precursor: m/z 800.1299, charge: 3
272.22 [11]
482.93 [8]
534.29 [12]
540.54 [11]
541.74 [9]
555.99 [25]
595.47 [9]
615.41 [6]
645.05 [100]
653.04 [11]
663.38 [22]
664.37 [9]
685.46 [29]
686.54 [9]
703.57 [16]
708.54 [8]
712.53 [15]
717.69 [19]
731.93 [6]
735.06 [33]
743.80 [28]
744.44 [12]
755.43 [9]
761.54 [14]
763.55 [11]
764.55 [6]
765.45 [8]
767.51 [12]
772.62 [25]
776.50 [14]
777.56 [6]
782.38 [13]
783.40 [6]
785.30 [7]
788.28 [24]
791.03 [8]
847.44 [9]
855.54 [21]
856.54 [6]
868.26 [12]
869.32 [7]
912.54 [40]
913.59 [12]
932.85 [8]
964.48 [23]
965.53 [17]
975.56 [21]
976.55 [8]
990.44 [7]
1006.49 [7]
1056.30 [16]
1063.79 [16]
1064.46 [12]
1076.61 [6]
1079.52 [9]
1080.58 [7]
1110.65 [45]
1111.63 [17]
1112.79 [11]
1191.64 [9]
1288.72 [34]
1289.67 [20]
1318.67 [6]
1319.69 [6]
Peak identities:
y12^2 645.05
b9 1110.65
b7 912.54
y12 1288.72
y14-18^2 735.06
b4 685.46
y14^2 743.80
y15^2 772.62
b9^2 555.99
y19^2 964.48
y5 663.38
y9 975.56
b6 855.54
y12 iso1 1289.67
b9 iso1 1111.63
b12-18^2 703.57
b19^2 1056.30
b12^2 712.53
y6 776.50
y4 534.29
b14-18^2 767.51
b7 iso1 913.59
y15-18^2 763.55
b11-18^2 653.04
b10-18^2 595.47
b4 iso1 686.54
y11 1191.64
y5 iso1 664.37
y7 847.44
y9 iso1 976.55
b18^2 1006.49
b6 iso1 856.54
b13-18^2 731.93
y6 iso1 777.56
y10 1076.61
Peptide: (tmt)-QLTLLGGPTPN(deam)TGAALEFVLR
Estimated confidence: 95%
PTMs: a TMT 6/10/11-plex tag on the N-terminus and deamidation on N11
Molecular formula: C106[13C]4H181N26[15N]O32
Calculated mass: 2397.3471 Da
Mass error: +8.7 ppm
Protein: Collagen alpha-3(VI) chain (COL6A3, P12111)
Taxon: Homo sapiens
Measured neutral mass: 2397.368 Da

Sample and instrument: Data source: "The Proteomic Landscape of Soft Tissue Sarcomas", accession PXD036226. The sample was prepared from Homo sapiens. The sample: material: formalin-fixed paraffin-embedded tumour tissue; clinical group: soft tissue sarcoma; mixed: 10 sarcoma patient samples plus pooled reference; fraction: high-pH fraction 04. Proteins were subjected to digestion with trypsin. The spectra come from Orbitrap Fusion Lumos, and fragmentation was by CID. Fragments were measured at unit resolution, so match them within 0.5 m/z.